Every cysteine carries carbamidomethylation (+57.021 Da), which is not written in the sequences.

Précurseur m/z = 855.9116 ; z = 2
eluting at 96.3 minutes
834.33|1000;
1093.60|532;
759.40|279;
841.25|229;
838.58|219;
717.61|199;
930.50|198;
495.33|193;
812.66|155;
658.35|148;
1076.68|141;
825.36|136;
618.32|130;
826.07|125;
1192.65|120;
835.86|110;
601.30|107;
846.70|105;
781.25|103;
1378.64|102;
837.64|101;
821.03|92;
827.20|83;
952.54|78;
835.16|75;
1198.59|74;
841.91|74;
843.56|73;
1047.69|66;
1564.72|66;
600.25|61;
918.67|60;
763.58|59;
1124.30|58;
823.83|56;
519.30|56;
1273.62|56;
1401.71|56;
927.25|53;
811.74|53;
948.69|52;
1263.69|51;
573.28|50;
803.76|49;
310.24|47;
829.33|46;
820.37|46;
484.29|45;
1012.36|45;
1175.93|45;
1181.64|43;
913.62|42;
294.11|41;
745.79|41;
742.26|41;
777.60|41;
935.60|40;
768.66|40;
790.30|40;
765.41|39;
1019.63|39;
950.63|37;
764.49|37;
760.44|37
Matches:
  NAFDAVYK[+43.0058]TYGQYK, probability 0.90
Modifications: carbamylation on K8; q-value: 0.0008; Organism: Bacillus subtilis; Precursor neutral mass: 1709.809 Da
What each peak is: 310.24 -> y2+; 495.33 -> y4+; 519.30 -> b5+; 600.25 -> b6-H2O+; 601.30 -> b6-NH3+; 618.32 -> b6+; 658.35 -> y5+; 759.40 -> y6+; 760.44 -> y6+ iso1; 763.58 -> y12++; 781.25 -> b7+; 846.70 -> prec-H2O++; 930.50 -> y7+; 935.60 -> b8-NH3+; 952.54 -> b8+; 1093.60 -> y8+; 1192.65 -> y9+; 1198.59 -> b10-H2O+; 1263.69 -> y10+; 1273.62 -> b11+; 1378.64 -> y11+; 1401.71 -> b12+; 1564.72 -> b13+

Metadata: Sample organism: Bacillus subtilis subsp. subtilis str. 168. The peptides result from digestion with trypsin. Which fragmentation method? CID. Expect fragment mass errors of up to 0.5 m/z.